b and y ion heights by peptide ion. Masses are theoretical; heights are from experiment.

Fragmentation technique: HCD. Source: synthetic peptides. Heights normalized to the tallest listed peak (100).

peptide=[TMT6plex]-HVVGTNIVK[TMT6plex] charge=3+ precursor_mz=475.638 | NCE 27
238.1757 | 1 = y2++
283.1866 | 2 = b3++
311.6974 | 4 = b4++
362.2212 | 4 = b5++
367.2291 | 4 = b1+
376.2757 | 31 = y1+
419.2426 | 28 = b6++
466.2975 | 7 = b2+
475.3441 | 100 = y2+
475.7847 | 21 = b7++
565.3660 | 5 = b3+
588.4282 | 5 = y3+
622.3874 | 2 = b4+
702.4711 | 3 = y4+
723.4351 | 2 = b5+
837.4780 | 6 = b6+

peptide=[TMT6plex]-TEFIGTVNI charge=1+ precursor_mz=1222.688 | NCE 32
246.1448 | 3 = y2+
331.2179 | 17 = b1+
460.2605 | 62 = b2+
607.3289 | 100 = b3+
616.3665 | 1 = y6+
720.4130 | 65 = b4+
777.4344 | 38 = b5+
878.4821 | 55 = b6+
977.5505 | 24 = b7+
1091.5934 | 19 = b8+

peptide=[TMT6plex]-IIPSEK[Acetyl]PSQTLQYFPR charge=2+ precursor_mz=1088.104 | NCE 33
175.1190 | 2 = y1+
272.1717 | 7 = y2+
343.2543 | 91 = b1+
419.2401 | 4 = y3+
456.3383 | 100 = b2+
553.3911 | 1 = b3+
582.3035 | 3 = y4+
640.4232 | 3 = b4+
676.8848 | 2 = b10++
703.8750 | 1 = y11++
710.3621 | 3 = y5+
769.4657 | 7 = b5+
823.4461 | 2 = y6+
860.4387 | 6 = y14++
916.9807 | 4 = y15++
924.4938 | 3 = y7+
939.5712 | 13 = b6+
1052.5524 | 1 = y8+
1139.5844 | 2 = y9+
1236.6372 | 19 = y10+
1251.7146 | 1 = b9+
1406.7427 | 6 = y11+
1535.7853 | 1 = y12+
1622.8173 | 2 = y13+
1719.8701 | 29 = y14+
1832.9541 | 3 = y15+

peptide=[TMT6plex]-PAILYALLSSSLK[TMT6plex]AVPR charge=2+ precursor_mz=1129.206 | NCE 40
175.1190 | 10 = y1+
272.1717 | 17 = y2+
398.2601 | 100 = b2+
511.3441 | 92 = b3+
624.4282 | 59 = b4+
787.4915 | 43 = b5+
858.5287 | 35 = b6+
908.5710 | 17 = b13++
944.0896 | 8 = b14++
971.6127 | 25 = b7+
993.6238 | 12 = b15++
1086.6832 | 10 = y8+
1173.7153 | 22 = y9+
1286.7993 | 22 = y10+
1399.8834 | 14 = y11+
1470.9205 | 28 = y12+
1633.9839 | 16 = y13+
1747.0679 | 15 = y14+

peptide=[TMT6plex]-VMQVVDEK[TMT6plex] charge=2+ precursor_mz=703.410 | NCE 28
329.2386 | 58 = b1+
376.2757 | 26 = y1+
460.2791 | 29 = b2+
505.3183 | 100 = y2+
588.3377 | 27 = b3+
620.3453 | 26 = y3+
687.4061 | 30 = b4+
719.4137 | 33 = y4+
786.4745 | 14 = b5+
818.4821 | 16 = y5+
901.5015 | 61 = b6+
946.5406 | 13 = y6+
1030.5441 | 8 = b7+
1077.5812 | 35 = y7+

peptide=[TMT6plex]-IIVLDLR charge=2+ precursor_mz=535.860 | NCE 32
175.1190 | 6 = y1+
288.2030 | 100 = y2+
343.2543 | 8 = b1+
456.3383 | 7 = b2+
555.4067 | 7 = b3+
615.3824 | 1 = y5+
668.4908 | 4 = b4+
728.4665 | 4 = y6+
783.5178 | 75 = b5+
896.6018 | 1 = b6+